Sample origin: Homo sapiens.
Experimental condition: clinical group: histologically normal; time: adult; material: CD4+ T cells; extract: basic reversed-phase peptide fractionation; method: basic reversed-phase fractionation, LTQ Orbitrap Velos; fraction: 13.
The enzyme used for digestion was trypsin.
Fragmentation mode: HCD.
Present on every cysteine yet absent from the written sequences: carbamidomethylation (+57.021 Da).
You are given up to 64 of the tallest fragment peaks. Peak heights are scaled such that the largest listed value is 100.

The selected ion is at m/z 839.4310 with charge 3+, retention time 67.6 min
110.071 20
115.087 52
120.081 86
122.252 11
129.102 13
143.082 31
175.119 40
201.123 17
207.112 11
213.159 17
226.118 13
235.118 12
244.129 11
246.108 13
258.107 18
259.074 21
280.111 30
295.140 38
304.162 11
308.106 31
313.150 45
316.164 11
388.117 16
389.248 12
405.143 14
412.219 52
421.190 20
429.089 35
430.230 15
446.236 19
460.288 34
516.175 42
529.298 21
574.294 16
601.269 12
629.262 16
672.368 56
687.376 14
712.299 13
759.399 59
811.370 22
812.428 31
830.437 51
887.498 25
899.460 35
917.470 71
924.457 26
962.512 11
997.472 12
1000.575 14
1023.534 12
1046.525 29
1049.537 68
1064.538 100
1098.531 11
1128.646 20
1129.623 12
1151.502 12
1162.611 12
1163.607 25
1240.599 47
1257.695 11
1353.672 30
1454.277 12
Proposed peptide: (+43.01)-VTSVVFHPSQDLVFSASPDATIR
Assignment confidence: high
Mods: carbamylation on the N-terminus; Monoisotopic mass: 2515.2707 Da; Explained intensity: 59%; Backbone bonds with an ion: 14 of 22; Precursor neutral mass: 2515.271 Da; Order not fixed by the main ion series: S3-V4, F6-D11, P18-D19, T21-I22
Interpreted peaks:
1064.538	y10
120.081	F immonium
917.470	y9
759.399	y7
672.368	y6
412.219	b4-H2O
115.087	a1
830.437	y8
1240.599	b11
313.150	b3-H2O
175.119	y1
899.460	y9-H2O
460.288	y4
812.428	y8-H2O
143.082	b1
1353.672	b12
1046.525	y10-H2O
1163.607	y11
529.298	b5
110.071	H immonium
213.159	int. LV
430.230	b4
226.118	b2-H2O
246.108	int. SAS
235.118	int. HP
389.248	y3
244.129	b2